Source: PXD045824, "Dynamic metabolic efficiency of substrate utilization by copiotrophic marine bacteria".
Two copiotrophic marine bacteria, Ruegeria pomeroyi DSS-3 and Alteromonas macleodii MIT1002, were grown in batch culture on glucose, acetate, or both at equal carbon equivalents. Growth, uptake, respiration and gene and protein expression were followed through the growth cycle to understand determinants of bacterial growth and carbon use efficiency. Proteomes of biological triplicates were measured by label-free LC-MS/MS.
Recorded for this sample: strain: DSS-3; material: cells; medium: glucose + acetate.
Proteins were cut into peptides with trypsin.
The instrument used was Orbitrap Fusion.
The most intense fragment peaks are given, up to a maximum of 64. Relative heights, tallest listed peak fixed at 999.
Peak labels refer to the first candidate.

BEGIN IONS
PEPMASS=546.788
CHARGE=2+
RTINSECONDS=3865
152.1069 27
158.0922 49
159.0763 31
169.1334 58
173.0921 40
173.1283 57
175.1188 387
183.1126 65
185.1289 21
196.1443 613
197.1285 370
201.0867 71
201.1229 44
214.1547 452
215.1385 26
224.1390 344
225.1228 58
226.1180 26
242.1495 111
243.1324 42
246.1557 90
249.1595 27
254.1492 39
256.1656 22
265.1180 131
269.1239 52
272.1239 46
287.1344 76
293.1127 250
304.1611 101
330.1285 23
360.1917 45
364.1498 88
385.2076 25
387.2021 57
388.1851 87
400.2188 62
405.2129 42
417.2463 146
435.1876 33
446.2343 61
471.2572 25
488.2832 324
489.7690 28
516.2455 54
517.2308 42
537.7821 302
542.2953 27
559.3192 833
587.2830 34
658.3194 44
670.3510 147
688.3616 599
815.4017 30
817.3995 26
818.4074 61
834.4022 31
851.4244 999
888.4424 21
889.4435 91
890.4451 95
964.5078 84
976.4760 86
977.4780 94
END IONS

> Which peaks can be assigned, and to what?
175.1188 y1; 304.1611 y2; 417.2463 y3; 488.2832 y4; 559.3192 y5; 688.3616 y6; 851.4244 y7; 964.5078 y8; 242.1495 b2; 405.2129 b3; 158.0922 y1-NH3; 287.1344 y2-NH3; 400.2188 y3-NH3; 471.2572 y4-NH3; 542.2953 y5-NH3; 670.3510 y6-H2O; 834.4022 y7-NH3; 224.1390 b2-H2O; 225.1228 b2-NH3; 387.2021 b3-H2O; 388.1851 b3-NH3; 516.2455 b4-H2O; 517.2308 b4-NH3; 587.2830 b5-H2O; 658.3194 b6-H2O; 214.1547 a2; 537.7821 precursor-H2O^2; 173.0921 internal EA-CO; 185.1289 internal AL; 201.0867 internal EA; 215.1385 internal LE-CO; 243.1324 internal LE; 256.1656 internal AAL; 265.1180 internal YE-CO; 272.1239 internal EAA; 293.1127 internal YE; 364.1498 internal YEA; 385.2076 internal EAAL; 435.1876 internal YEAA

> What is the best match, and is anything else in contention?
QLYEAALER
Conf.: 99%

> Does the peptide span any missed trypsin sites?
None were missed.